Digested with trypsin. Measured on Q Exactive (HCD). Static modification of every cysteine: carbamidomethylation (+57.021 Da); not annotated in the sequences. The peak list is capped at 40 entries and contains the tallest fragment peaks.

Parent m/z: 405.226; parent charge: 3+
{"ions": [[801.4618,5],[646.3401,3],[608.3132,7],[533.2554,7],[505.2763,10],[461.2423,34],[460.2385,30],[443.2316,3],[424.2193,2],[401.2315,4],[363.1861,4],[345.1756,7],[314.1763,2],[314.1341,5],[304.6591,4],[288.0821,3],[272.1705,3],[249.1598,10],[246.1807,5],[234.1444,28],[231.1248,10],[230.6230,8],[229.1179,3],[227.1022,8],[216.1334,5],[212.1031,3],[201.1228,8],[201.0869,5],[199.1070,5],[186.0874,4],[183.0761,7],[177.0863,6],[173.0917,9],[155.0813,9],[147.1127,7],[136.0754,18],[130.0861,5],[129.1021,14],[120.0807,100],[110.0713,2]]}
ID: IANNPAKPNFK
Confidence: probable
PTMs: none; Formula: C55H88N16O15; Bonds covered: 3 of 10; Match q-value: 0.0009; Precursor neutral mass: 1212.656 Da; Order taken from the database: I1-N4, P5-K7, P8-F10
Ion assignments:
Imm-F 120.0807
y1-H2O+ 129.1021
y1-NH3+ 130.0861
y1+ 147.1127
y7++ 401.2315
y4+ 505.2763
y7+ 801.4618